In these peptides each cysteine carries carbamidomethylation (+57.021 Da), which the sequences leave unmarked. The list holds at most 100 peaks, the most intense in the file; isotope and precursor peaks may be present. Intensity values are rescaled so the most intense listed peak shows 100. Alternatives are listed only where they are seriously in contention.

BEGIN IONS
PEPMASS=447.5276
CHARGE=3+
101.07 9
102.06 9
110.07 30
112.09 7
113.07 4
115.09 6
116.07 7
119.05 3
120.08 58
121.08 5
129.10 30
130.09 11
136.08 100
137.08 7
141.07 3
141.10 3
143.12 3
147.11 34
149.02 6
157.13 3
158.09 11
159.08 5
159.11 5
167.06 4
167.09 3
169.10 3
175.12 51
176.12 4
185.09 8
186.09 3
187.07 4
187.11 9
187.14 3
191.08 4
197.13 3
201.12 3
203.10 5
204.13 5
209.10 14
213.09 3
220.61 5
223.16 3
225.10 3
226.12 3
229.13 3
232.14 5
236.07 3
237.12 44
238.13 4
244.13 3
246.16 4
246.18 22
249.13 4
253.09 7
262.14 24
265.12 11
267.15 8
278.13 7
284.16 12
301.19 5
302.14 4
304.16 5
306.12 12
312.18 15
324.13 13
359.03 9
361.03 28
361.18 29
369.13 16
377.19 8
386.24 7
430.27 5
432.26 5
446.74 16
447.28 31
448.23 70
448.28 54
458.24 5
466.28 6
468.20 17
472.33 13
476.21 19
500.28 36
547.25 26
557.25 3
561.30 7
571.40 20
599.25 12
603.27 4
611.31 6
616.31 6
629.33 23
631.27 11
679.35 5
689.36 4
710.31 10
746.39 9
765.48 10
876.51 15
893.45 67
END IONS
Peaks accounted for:
y1 +R: 175.12
y2 +E: 304.16
y3 +G: 361.18
y4 +D: 476.21
y5 +A: 547.25
y6 +Y: 710.31
b2 +AH: 209.10
b3 +C: 369.13
b4 +V: 468.20
b5 +Y: 631.27
y1-17: 158.09
y5-18^2: 265.12
a5: 603.27
imm E: 102.06
imm H: 110.07
imm R-17: 112.09
imm Y: 136.08
imm Y+i: 137.08
y1+i: 176.12
First choice: AHCVYYADGER
ID confidence: very strong
Mods: only the fixed ones | Elemental formula: C57H81N17O19S | Theoretical neutral mass: 1339.5615 Da | Precursor error: -0.4 ppm | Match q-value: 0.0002 | Order not fixed by the main ion series: A1-H2

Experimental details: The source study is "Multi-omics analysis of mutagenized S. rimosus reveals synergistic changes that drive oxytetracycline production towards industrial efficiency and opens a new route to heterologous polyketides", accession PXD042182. The sample is from Streptomyces rimosus subsp. rimosus. Recorded for this sample: material: cells. Peptides were generated by digestion with trypsin. Acquired on Q Exactive HF. These are deconvoluted peaks, so an ion of higher charge, the precursor included, can appear at its 1+ m/z.